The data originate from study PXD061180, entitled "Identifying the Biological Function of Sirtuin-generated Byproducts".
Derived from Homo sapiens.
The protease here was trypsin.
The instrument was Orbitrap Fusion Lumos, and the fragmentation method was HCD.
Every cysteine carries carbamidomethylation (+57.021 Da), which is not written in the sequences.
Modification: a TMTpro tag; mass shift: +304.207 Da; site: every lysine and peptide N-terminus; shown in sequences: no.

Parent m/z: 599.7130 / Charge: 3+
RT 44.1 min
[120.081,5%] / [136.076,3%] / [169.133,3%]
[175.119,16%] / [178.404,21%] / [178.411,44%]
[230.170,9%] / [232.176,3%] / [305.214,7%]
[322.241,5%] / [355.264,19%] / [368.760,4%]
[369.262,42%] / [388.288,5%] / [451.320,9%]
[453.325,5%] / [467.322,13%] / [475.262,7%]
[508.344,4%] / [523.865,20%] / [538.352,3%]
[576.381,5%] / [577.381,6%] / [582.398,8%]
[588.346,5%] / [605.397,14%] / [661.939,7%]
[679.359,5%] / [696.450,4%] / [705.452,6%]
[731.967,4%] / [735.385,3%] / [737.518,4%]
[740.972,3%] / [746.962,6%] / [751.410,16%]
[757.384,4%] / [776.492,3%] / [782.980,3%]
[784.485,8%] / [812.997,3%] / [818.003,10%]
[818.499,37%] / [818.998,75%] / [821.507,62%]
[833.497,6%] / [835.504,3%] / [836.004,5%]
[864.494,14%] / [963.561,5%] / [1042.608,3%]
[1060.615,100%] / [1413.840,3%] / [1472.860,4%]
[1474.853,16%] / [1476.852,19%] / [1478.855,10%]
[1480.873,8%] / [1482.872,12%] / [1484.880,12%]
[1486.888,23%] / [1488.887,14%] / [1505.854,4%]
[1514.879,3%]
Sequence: KPVIYLSAAAR (confidence 0.99)
Calculated mass: 1796.1169 Da; Explained intensity: 37%; Bonds covered: 10 of 10; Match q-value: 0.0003
What each peak is:
imm(Y)	136.076
y1	175.119
cleaved tag	305.214
b1^2	369.262
b3^2	467.322
y5	475.262
b4^2	523.865
y6	588.346
b5^2	605.397
b6^2	661.939
b7-H2O^2	696.450
b7^2	705.452
b8-H2O^2	731.967
b1	737.518
b8^2	740.972
y7	751.410
b9^2	776.492
y8	864.494
y9	963.561
y10-H2O	1042.608
y10	1060.615